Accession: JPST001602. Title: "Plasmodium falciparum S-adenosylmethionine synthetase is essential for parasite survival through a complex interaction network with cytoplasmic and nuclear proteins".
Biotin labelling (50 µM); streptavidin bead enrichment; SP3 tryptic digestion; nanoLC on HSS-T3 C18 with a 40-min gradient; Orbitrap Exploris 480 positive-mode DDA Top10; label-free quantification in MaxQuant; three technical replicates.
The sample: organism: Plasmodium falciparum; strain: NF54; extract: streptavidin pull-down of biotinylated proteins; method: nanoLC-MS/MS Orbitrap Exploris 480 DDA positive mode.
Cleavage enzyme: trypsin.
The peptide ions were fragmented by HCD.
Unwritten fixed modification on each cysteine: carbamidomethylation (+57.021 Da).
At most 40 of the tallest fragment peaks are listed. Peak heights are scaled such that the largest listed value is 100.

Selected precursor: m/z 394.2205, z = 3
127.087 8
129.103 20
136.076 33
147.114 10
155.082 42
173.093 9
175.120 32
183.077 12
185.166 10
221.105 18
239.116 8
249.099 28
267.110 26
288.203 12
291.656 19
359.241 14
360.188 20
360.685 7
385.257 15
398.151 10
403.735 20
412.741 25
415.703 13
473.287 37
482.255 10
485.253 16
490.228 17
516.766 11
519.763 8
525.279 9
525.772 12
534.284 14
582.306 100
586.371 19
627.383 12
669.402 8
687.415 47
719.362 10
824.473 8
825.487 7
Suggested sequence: LNEHTINALR, probability 0.99
Mods: none | Formula: C50H85N17O16 | Theoretical neutral mass: 1179.6360 Da | Error: +3.1 ppm | Matched intensity: 34% | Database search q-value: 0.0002 | Stretches of unproven order: N2-E3
Explained peaks:
  175.120 y1
  288.203 y2
  359.241 y3
  403.735 y7-H2O++
  412.741 y7++
  473.287 y4
  525.279 y9-H2O++
  525.772 y9-NH3++
  534.284 y9++
  586.371 y5
  669.402 y6-H2O
  687.415 y6
  824.473 y7